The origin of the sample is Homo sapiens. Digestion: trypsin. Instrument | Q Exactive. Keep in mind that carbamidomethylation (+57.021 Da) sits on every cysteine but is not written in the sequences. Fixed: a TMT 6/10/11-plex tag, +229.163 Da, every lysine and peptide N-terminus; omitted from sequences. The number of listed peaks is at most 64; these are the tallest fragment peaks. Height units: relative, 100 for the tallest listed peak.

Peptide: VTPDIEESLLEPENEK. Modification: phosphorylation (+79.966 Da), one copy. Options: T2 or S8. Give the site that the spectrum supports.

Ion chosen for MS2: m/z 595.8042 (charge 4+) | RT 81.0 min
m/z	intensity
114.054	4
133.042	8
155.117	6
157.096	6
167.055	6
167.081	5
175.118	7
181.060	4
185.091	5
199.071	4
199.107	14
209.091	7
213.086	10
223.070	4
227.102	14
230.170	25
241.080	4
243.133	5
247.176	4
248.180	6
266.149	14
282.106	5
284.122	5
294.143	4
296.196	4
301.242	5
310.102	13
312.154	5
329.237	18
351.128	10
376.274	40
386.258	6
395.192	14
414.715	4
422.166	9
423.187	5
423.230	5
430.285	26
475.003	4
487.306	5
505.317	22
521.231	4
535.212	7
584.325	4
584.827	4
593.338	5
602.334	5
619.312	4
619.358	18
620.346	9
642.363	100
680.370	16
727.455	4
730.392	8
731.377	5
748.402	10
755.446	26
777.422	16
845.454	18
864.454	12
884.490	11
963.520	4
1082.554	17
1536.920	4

The site that agrees with b2 at 430.285, b4 at 642.363 and b5 at 755.446 is S8 and not T2. Position of the modification: S8. Written out: VTPDIEES(ph)LLEPENEK.

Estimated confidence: high, 99%
Explained peaks: 376.274 y1; 505.317 y2; 619.358 y3; 748.402 y4; 845.454 y5; 423.230 y5^2+; 329.237 b1; 430.285 b2; 642.363 b4; 755.446 b5; 884.490 b6; 487.306 y2-H2O; 602.334 y3-NH3; 730.392 y4-H2O; 731.377 y4-NH3; 414.715 y5-NH3^2+; 1082.554 b8-H3PO4; 301.242 a1; 727.455 a5; 185.091 internal-PD-CO; 199.107 internal-TP; 209.091 internal-EP-H2O; 213.086 internal-PD; 227.102 internal-EP; 243.133 internal-IE; 230.170 intact tag